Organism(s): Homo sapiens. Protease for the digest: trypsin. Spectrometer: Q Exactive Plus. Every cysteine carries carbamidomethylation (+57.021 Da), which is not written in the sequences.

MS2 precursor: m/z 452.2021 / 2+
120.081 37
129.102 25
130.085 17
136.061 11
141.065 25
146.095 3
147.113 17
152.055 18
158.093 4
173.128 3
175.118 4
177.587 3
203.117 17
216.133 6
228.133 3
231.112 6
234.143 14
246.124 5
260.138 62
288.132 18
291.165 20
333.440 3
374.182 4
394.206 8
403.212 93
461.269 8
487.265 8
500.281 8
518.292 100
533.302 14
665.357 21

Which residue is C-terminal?
Lysine, symbol K.

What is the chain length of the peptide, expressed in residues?
Residues: 9.

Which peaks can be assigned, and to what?
| m/z | ion |
|---|---|
| 147.113 | y1 |
| 234.143 | y2 |
| 291.165 | y3 |
| 461.269 | y5 |
| 518.292 | y6 |
| 665.357 | y7 |
| 129.102 | y1-H2O |
| 130.085 | y1-NH3 |
| 216.133 | y2-H2O |
| 500.281 | y6-H2O |
| 141.065 | b2-H3PO4 |
| 288.132 | b3-H3PO4 |
| 403.212 | precursor-H3PO4 2+ |
| 228.133 | internal GGL |
| 120.081 | immonium F |

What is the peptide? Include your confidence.
* GT[Phospho]FGGLGSK	0.99

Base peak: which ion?
The ion y6 gives the peak at m/z 518.292; it corresponds to the last 6 residues (GGLGSK), charge 1+.

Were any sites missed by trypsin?
No.

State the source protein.
Neuroblast differentiation-associated protein AHNAK (AHNAK, Q09666), residues 5823 to 5831.

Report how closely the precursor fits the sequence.
A theoretical m/z of 452.2022 puts the error at -0.3 ppm.